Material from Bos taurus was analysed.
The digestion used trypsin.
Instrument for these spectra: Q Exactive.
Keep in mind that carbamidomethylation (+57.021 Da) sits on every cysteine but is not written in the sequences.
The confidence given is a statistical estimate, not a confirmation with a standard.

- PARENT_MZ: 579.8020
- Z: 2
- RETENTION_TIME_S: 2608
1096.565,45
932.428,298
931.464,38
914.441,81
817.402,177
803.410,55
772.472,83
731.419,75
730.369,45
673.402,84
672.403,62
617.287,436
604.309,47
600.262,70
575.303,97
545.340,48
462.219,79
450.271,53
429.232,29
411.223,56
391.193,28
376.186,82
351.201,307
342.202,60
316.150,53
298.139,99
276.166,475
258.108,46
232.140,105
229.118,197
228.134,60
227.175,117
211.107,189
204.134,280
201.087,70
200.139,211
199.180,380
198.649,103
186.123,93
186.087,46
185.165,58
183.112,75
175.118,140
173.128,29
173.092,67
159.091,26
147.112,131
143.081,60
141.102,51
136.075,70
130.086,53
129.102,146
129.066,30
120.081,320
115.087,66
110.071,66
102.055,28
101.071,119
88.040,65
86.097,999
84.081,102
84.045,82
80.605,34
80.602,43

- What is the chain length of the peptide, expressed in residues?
  10 residues.

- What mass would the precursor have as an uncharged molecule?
  1157.589 Da = 2 × (m/z − 1.00728).

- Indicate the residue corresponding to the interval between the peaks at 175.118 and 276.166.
  Gap of 101.048 observed, consistent with residue mass 101.048 for threonine (T).

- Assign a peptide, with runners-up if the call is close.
  LLDSLPEDTR [near certain, 99%]

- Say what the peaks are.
  84.045: imm. E-H2O, 86.097: imm. L/I, 88.040: imm. D, 102.055: imm. E, 175.118: y_1, 199.180: a_2, 227.175: b_2, 229.118: int. LD, 276.166: y_2, 298.139: int. LDS-H2O, 316.150: int. LDS, 342.202: b_3, 391.193: y_3, 411.223: b_4-H2O, 429.232: b_4, 600.262: y_5-NH3, 617.287: y_5, 730.369: y_6, 817.402: y_7, 932.428: y_8

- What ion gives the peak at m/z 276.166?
  The peak at m/z 276.166 is the ion y_2, which here means the last 2 residues (TR), charge 1+.

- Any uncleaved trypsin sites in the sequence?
  The peptide contains none.

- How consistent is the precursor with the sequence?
  Expected m/z 579.8037; deviation -2.9 ppm.

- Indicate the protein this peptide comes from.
  Factor XIIa inhibitor (P50448), residues 251 to 260; it is shared, with other genes numbering 1.